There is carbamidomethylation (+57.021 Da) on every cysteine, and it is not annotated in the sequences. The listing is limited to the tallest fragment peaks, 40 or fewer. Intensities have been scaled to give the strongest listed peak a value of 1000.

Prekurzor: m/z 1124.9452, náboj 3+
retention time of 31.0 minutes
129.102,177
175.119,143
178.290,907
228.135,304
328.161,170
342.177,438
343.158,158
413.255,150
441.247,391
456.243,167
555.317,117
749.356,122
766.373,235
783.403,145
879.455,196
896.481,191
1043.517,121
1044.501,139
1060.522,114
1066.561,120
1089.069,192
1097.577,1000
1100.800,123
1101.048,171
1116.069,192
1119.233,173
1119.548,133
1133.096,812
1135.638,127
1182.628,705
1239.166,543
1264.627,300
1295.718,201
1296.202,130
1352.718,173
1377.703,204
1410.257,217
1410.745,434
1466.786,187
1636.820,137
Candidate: INNVIDNLIVAPGTFEVQIEEVRQVGSYKK (fairly high)
PTMs: none; Share of listed intensity explained: 62%; Bonds covered: 10 of 29; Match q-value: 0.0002; Observed mass: 3371.814 Da; Order not shown by the fragments: I1-N2, P12-K30
Peak annotations:
| m/z | ion |
|---|---|
| 129.102 | y1-H2O |
| 228.135 | b2 |
| 328.161 | internal NNV |
| 342.177 | b3 |
| 343.158 | internal IDN |
| 441.247 | b4 |
| 456.243 | internal IDNL |
| 766.373 | b7-NH3 |
| 783.403 | b7 |
| 879.455 | b8-NH3 |
| 896.481 | b8 |
| 1089.069 | y19-NH3++ |
| 1097.577 | y19++ |
| 1133.096 | y20++ |
| 1182.628 | y21++ |
| 1239.166 | y22++ |
| 1295.718 | y23++ |
| 1352.718 | y24++ |
| 1410.257 | y25++ |
| 1466.786 | y26++ |

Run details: The sample was prepared from Mus musculus. Sample details: material: chromatoid body from testis; genotype: control (Smg6 floxed, Ngn3-Cre negative); extract: DDX4 immunoprecipitation (chromatoid body isolation). Proteins were digested with trypsin. Precursors were fragmented using HCD; instrument: LTQ Orbitrap Elite.